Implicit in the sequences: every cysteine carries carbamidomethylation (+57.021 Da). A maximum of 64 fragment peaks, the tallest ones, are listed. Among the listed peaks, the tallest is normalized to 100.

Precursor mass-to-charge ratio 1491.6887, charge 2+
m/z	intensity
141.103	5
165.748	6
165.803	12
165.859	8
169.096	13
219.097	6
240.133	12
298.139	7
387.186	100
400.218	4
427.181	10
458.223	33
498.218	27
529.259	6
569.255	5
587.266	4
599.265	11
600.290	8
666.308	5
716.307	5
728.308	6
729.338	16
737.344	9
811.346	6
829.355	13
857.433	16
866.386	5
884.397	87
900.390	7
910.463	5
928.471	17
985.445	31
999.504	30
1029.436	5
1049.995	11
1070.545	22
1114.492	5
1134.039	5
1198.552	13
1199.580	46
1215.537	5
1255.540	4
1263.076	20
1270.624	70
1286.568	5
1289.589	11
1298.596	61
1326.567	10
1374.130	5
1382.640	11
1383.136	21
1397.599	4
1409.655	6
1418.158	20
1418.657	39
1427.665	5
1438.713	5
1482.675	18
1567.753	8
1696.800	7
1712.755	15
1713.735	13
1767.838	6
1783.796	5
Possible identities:
* KAAEEAEKAAAEAPAEEATETPAEEAPAAE, probability 99%
PTMs: none
Calculated monoisotopic mass: 2981.3625 Da
Precursor error: +0.1 ppm
Matched intensity: 88%
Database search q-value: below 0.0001
Protein: Small ribosomal subunit protein bS16 (rpsP, A0AB37MEI3)
Position in protein: 151-180
Measured neutral mass: 2981.363 Da
Assigned peaks:
141.103	5	internal-AP-CO
165.748	6	unknown
165.803	12	unknown
165.859	8	unknown
169.096	13	internal-AP
219.097	6	y(2)
240.133	12	internal-APA
298.139	7	internal-EAP
387.186	100	y(4)
400.218	4	b(4)
427.181	10	internal-PAEE
458.223	33	y(5)
498.218	27	internal-PAEEA
529.259	6	b(5)
569.255	5	y(6)-H2O
587.266	4	y(6)
599.265	11	internal-PAEEAT
600.290	8	unknown
666.308	5	unknown
716.307	5	y(7)
728.308	6	unknown
729.338	16	b(7)
737.344	9	unknown
811.346	6	unknown
829.355	13	unknown
857.433	16	b(8)
866.386	5	y(9)-H2O
884.397	87	y(9)
900.390	7	unknown
910.463	5	b(9)-H2O
928.471	17	b(9)
985.445	31	y(10)
999.504	30	b(10)
1029.436	5	unknown
1049.995	11	b(21)++
1070.545	22	b(11)
1114.492	5	y(11)
1134.039	5	b(23)++
1198.552	13	b(24)++
1199.580	46	b(12)
1215.537	5	y(12)
1255.540	4	unknown
1263.076	20	b(25)++
1270.624	70	b(13)
1286.568	5	y(13)
1289.589	11	b(26)-H2O++
1298.596	61	b(26)++
1326.567	10	unknown
1374.130	5	b(28)-NH3++
1382.640	11	b(28)++
1383.136	21	b(28)++ iso1
1397.599	4	y(14)-H2O
1409.655	6	b(29)-NH3++
1418.158	20	b(29)++
1418.657	39	b(29)++ iso1
1427.665	5	unknown
1438.713	5	b(15)
1482.675	18	precursor-H2O++
1567.753	8	b(16)
1696.800	7	b(17)
1712.755	15	y(17)
1713.735	13	unknown
1767.838	6	b(18)
1783.796	5	y(18)

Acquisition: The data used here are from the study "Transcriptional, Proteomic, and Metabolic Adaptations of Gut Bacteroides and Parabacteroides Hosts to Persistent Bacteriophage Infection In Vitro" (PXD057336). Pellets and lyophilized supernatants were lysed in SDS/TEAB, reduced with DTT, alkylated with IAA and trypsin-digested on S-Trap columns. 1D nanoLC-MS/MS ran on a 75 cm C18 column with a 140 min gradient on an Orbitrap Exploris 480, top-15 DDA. Enzyme used for proteolysis: trypsin. The measurements used Orbitrap Exploris 480 as the mass spectrometer and HCD for fragmentation.